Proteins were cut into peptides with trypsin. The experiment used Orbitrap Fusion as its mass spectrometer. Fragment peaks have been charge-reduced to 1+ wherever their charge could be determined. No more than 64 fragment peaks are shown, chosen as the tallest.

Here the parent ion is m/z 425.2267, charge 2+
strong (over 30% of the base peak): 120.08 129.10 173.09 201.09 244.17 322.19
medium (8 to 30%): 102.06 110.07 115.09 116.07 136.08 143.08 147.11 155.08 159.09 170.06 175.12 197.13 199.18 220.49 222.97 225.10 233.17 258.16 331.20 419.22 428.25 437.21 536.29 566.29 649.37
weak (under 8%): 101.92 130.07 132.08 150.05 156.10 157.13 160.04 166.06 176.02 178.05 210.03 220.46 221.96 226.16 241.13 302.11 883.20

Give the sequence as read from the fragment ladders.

A precursor at m/z 425.2267 with charge 2+ means a neutral mass of 848.439 Da.

The y ions, taken from the C-terminus, build up from water plus a proton (19.018):
y1 175.12: +156.10 = R
y2 322.19: +147.07 = F
y3 437.21: +115.02 = D
y4 536.29: +99.08 = V
y5 649.37: +113.08 = L/I
Intact peptide (MH+) less the final y ion: 200.08 = tentatively A + E, order unknown

That gives <200.08>LVDFR; these steps do not settle the rest. Leu and Ile weigh the same, so both are written L.

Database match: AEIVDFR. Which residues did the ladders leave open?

200.08: AE, 200.080 by calculation
Whole peptide: calculated 848.439 Da, measured 848.439.

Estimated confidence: 98%
Ions assigned:
- y1+, 175.12
- y2+, 322.19
- y3+, 437.21
- y4+, 536.29
- y5+, 649.37
- b2+, 201.09
- a2+, 173.09
- Imm-E, 102.06
- Imm-F, 120.08